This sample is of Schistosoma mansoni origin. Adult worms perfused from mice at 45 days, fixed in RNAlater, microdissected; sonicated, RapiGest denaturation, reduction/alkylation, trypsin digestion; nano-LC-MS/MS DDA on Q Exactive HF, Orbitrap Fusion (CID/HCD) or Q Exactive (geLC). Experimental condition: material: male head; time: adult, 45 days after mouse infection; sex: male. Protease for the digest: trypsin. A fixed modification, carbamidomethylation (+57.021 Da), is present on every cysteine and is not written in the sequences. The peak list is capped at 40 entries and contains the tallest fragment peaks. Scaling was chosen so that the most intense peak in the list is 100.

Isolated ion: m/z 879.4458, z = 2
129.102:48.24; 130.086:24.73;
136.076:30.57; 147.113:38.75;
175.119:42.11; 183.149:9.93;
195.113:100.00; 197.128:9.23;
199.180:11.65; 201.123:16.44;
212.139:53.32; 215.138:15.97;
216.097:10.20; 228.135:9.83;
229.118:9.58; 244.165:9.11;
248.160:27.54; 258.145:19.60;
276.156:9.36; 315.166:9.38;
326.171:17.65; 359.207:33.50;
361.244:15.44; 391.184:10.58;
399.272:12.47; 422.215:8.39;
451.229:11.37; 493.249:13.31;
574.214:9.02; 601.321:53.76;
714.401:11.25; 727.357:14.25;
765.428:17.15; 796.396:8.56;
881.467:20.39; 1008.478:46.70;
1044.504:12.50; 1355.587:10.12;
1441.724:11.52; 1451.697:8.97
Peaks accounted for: 147.113 y1 +K; 276.156 y2 +E; 391.184 y3 +D; 601.321 y5 +PL; 714.401 y6 +L; 228.135 b2 +NL; 422.215 b4 +GH; 493.249 b5 +A; 727.357 b7 +YA; 1044.504 b10 +M[Oxidation]AV; 129.102 y1-H2O; 130.086 y1-NH3; 258.145 y2-H2O; 326.171 internal-PLD; 136.076 immonium Y
Assignment: NLGHAYAM[Oxidation]AVLPLDEK (confidence 0.99)
Modifications: oxidation on M8
Chemical formula: C78H124N20O24S
Calculated mass: 1756.8818 Da
Error: -2.7 ppm
Intensity explained: 38%
Precursor neutral mass: 1756.877 Da